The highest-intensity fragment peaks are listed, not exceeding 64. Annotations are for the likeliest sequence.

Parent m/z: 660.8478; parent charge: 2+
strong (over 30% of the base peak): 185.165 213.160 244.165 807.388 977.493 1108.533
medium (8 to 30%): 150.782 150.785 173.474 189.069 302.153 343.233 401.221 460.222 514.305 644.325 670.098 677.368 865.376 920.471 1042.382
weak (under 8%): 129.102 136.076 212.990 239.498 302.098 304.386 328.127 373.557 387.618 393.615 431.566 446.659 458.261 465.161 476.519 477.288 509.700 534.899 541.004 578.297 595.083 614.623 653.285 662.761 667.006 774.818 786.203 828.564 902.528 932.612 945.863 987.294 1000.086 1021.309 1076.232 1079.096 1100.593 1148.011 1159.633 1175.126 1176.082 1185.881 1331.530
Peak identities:
244.17,y2+
343.23,y3+
458.26,y4+
644.33,y6+
807.39,y7+
920.47,y8+
977.49,y9+
1108.53,y10+
213.16,b2+
401.22,b4+
514.31,b5+
677.37,b6+
129.10,y1-H2O+
185.17,a2+
189.07,internal MG
302.10,internal GED
302.15,internal MGL
465.16,internal YGED
136.08,Y immonium
What it could be: {"IVMGLYGEDVPK": "very strong, 99%"}
Mass error: +1.2 ppm
Cleavages seen: 8 of 11
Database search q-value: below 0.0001
Neutral mass: 1319.681 Da
Order taken from the database: I1-V2, G7-E8, P11-K12

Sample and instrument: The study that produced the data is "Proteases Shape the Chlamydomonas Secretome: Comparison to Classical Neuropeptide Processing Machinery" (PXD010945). Sample origin: Chlamydomonas reinhardtii. Soluble mating secretome separated by SDS-PAGE, gel slices in-gel digested with trypsin; nanoUPLC C18 reversed-phase, 3-35% acetonitrile gradient, Orbitrap Fusion DDA; Mascot search. Proteins were cut into peptides with trypsin. Which instrument? Orbitrap Fusion.